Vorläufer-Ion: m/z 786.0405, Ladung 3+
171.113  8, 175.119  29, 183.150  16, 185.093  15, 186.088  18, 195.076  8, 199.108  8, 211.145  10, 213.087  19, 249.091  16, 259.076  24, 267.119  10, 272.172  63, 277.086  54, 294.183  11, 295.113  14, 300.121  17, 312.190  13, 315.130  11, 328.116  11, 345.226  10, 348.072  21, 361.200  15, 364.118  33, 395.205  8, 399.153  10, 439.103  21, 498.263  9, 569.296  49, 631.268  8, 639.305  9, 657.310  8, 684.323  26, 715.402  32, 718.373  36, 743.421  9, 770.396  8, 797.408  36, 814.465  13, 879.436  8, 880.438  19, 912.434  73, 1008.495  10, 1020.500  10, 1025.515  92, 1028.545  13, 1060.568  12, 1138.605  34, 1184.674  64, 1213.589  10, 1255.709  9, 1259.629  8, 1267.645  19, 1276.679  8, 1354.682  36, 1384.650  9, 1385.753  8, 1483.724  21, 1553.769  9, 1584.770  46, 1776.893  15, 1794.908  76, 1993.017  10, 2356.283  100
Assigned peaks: y_1 +R 175.12; y_2 +W 361.20; y_3 +H 498.26; y_4 +A 569.30; y_5 +D 684.32; y_6 +L 797.41; y_7 +D 912.43; y_8 +L 1025.52; y_9 +L 1138.61; y_10 +E 1267.65; y_11 +S 1354.68; y_12 +E 1483.72; y_13 +T 1584.77; y_15 +PL 1794.91; y_17 +PT 1993.02; b_2 +M(+15.99)E 277.09; b_3 +S 364.12; y_8-NH3 1008.50; y_15-H2O 1776.89; b_2-CH4SO 213.09; b_2-H2O 259.08; b_3-CH4SO 300.12; a_2 249.09; int(PT-CO) 171.11; int(PL-CO) 183.15; int(SP) 185.09; int(PT) 199.11; int(PL) 211.15; int(PLTESE) 657.31
Top candidate: M(+15.99)ESPTPLTESELLDLDAHWR
Chance of being right: 0.99
Competing matches: none in contention
Calculated mass: 2355.1053 Da; Precursor mass error: -2.4 ppm; Matched intensity: 56%; Bond coverage: 16 of 19; Protein match: Probable phosphoketolase (xfp, A0ABY3YVD1); Order not shown by the fragments: M1-E2, P4-T5, P6-L7

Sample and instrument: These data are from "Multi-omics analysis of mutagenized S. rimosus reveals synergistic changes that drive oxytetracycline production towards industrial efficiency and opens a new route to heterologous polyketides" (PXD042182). The sample is from Streptomyces rimosus subsp. rimosus. The sample: material: cells. Proteins were cut into peptides with trypsin. Which instrument? Q Exactive HF. Processing: isotope clusters collapsed and converted to charge 1; other peaks left as measured.